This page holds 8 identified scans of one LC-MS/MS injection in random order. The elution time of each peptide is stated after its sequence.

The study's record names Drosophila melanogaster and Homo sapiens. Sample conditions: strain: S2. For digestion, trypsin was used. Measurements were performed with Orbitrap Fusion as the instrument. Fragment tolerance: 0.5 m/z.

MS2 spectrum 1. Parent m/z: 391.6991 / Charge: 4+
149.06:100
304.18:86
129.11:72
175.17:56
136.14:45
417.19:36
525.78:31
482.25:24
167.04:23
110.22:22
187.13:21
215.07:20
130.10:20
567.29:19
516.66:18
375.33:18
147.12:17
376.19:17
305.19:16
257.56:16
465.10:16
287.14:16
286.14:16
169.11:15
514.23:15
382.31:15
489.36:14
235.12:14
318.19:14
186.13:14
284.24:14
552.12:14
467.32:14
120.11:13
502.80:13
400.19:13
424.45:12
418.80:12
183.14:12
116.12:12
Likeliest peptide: VDGKVPHDDSPIER
Posterior probability: 0.99
Competing matches: none in contention
Ion assignments:
y1 +R	175.17
y2 +E	304.18
y3 +I	417.19
y4 +P	514.23
b2 +VD	215.07
b4 +GK	400.19
b10++	525.78
y2-H2O	286.14
y2-NH3	287.14
a2	187.13
b9++ or b5-NH3	482.25
Retention time: 11.6 min

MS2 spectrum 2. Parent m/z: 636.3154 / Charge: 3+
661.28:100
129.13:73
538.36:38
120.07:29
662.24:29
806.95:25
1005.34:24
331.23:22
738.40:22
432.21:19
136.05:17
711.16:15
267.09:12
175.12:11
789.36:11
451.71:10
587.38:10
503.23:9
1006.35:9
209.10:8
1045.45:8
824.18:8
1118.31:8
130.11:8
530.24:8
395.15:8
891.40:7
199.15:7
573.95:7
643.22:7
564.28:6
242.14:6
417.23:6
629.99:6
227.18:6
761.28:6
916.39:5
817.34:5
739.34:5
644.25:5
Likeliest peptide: FFHAEEEDIKPFLER
Posterior probability: 0.99
Competing matches: none in contention
Ion assignments:
y1 +R	175.12
y3 +LE	417.23
y3++	209.10
y4 +F	564.28
y5 +P	661.28
y5++	331.23
y6 +K	789.36
y6++	395.15
y7++ +I	451.71
y9++ +ED	573.95
y12++ +AEE	738.40
y13++ +H	806.95
y13+++	538.36
y14+++ +F	587.38
b3 +FFH	432.21
b4 +A	503.23
b6 +EE	761.28
b8 +ED	1005.34
b9 +I	1118.31
y5-H2O	643.22
a2	267.09
imm F	120.07
y5 isotope	662.24
b8 isotope	1006.35
Retention time: 23.1 min

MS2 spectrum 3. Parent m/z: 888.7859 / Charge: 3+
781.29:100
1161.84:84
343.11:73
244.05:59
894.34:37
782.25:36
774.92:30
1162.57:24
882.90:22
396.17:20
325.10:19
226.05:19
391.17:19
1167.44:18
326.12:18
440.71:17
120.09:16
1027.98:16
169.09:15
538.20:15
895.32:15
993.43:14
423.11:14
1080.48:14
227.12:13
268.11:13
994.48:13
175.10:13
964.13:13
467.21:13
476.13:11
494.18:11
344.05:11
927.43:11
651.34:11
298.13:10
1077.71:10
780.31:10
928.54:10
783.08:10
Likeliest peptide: QDVPAVQAALEFLDSSVLPAHWDR
Posterior probability: 0.99
Competing matches: none in contention
Ion assignments:
y1 +R	175.10
y3 +WD	476.13
y6 +PAH	781.29
y6++	391.17
y7 +L	894.34
y9 +SV	1080.48
y10 +S	1167.44
y17++	964.13
y18++ +Q	1027.98
y19++ +V	1077.71
y21++ +PA	1161.84
y21+++	774.92
b2 +QD	244.05
b3 +V	343.11
b9++	440.71
b2-H2O	226.05
b3-H2O	325.10
b4-NH3	423.11
b5-NH3	494.18
y8 or b10	993.43
parent-H2O+++	882.90
imm F	120.09
y6 isotope	782.25
y7 isotope	895.32
Retention time: 40.6 min

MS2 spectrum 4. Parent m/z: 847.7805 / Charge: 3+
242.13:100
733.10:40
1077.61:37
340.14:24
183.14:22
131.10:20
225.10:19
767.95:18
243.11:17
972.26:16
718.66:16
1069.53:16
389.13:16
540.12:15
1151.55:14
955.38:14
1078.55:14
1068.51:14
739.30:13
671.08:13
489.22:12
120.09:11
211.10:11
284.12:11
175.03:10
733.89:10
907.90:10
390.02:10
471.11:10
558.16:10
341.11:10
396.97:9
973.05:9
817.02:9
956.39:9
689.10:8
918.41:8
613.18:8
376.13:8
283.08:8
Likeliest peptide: IQFPIEMSMPWILTDHILQTK
Posterior probability: 0.99
Competing matches: none in contention
Ion assignments:
y3 +QTK	376.13
y4 +L	489.22
y6 +HI	739.30
y8 +TD	955.38
y9 +L	1068.51
y12++ +PWI	733.10
y15++ +MSM	907.90
y16++ +E	972.26
y18+++ +PI	718.66
b2 +IQ	242.13
b3 +F	389.13
b2-NH3	225.10
a8	918.41
imm F	120.09
y8 isotope	956.39
Retention time: 38.5 min

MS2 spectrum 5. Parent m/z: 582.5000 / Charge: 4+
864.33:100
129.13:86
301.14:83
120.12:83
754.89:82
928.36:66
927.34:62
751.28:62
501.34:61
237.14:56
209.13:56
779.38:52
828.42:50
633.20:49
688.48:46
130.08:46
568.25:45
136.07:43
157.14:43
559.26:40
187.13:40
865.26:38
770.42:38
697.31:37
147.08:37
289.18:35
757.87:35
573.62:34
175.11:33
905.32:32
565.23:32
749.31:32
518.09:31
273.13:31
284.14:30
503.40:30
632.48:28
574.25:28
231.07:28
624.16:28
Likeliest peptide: AIDDGAEFDEEEEEDDSKRK
Posterior probability: 0.98
Competing matches: none in contention
Ion assignments:
y1 +K	147.08
y4 +SKR	518.09
y11++	697.31
y12++ +D	754.89
y13++ +F	828.42
y15++ +AE	928.36
b16++	905.32
y1-H2O	129.13
a2	157.14
y10-H2O++ or y10-NH3++	624.16
y16-H2O+++ or y10++	632.48
imm F	120.12
Retention time: 14.1 min

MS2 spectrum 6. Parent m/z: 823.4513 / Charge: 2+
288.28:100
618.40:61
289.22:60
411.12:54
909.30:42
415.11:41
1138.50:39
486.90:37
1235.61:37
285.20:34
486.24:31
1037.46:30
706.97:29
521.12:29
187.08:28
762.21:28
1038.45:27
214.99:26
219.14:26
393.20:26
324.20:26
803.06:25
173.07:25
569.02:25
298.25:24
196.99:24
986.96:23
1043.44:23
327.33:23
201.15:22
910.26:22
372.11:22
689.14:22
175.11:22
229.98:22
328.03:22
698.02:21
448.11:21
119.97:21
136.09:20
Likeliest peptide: [Gln->pyro-Glu]-QVLSPTQFLDFVIR
Posterior probability: 0.99
Competing matches: none in contention
Ion assignments:
y1 +R	175.11
y2 +I	288.28
y6	762.21
y7 +F	909.30
y8 +Q	1037.46
y9 +T	1138.50
y10 +P	1235.61
y10++	618.40
b3 +[Gln->pyro-Glu]-QVL	324.20
b4 +S	411.12
b4-H2O	393.20
imm F	119.97
y7 isotope	910.26
Retention time: 44.6 min

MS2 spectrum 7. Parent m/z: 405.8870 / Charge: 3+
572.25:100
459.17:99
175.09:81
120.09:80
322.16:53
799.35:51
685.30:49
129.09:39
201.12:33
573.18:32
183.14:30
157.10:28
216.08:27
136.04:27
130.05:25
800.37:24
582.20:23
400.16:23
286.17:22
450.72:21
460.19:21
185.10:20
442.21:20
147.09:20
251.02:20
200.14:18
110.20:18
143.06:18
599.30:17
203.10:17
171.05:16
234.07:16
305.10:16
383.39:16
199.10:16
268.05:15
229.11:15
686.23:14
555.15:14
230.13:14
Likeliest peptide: IDSTNLLHFR
Posterior probability: 0.99
Competing matches: none in contention
Ion assignments:
y1 +R	175.09
y2 +F	322.16
y3 +H	459.17
y4 +L	572.25
y5 +L	685.30
y6 +N	799.35
y7++ +T	450.72
y1-H2O	157.10
y2-NH3	305.10
a2	201.12
b2 or y5+++	229.11
imm F	120.09
y3 isotope	460.19
y4 isotope	573.18
y5 isotope	686.23
y6 isotope	800.37
Retention time: 21.2 min

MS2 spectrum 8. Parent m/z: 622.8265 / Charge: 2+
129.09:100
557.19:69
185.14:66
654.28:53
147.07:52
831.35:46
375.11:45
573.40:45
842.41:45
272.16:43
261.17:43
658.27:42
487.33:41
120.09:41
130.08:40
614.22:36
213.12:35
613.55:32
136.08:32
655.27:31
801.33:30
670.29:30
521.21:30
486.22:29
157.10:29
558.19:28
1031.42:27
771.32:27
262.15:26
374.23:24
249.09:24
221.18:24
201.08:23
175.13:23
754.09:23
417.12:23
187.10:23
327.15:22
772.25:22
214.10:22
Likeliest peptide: VGDMALHFLNK
Posterior probability: 0.99
Competing matches: none in contention
Ion assignments:
y1 +K	147.07
y2 +N	261.17
y3 +L	374.23
y4 +F	521.21
y5 +H	658.27
y6 +L	771.32
y7 +A	842.41
y8++ +M	487.33
y10++ +GD	573.40
b2 +VG	157.10
b3 +D	272.16
a2	129.09
parent-H2O++	614.22
imm F	120.09
Retention time: 21.8 min